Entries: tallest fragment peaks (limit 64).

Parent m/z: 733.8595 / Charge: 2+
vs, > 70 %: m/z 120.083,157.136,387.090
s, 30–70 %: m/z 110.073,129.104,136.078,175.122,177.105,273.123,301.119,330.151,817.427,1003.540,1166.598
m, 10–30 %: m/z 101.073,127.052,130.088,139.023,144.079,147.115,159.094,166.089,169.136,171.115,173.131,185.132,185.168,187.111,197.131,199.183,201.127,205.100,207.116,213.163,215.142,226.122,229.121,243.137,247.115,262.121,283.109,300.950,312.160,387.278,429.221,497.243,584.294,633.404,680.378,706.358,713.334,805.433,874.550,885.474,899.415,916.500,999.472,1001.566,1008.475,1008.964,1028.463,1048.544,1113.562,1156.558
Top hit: (+57.02)-NEYSVWEDLVR
Est. probability: 0.60
Alternatives: none in contention
Peak annotations: imm(Y) at 136.08; a1 at 144.08; imm(W) at 159.09; y1 at 175.12; a2 at 273.12; b2-H2O at 283.11; b2 at 301.12; y3 at 387.28; y6 at 817.43; y7 at 916.50; y8 at 1003.54; y9 at 1166.60

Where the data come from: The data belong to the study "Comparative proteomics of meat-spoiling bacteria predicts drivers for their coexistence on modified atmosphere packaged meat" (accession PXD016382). Proteolysis was carried out with trypsin. Acquired on Q Exactive HF-X with HCD.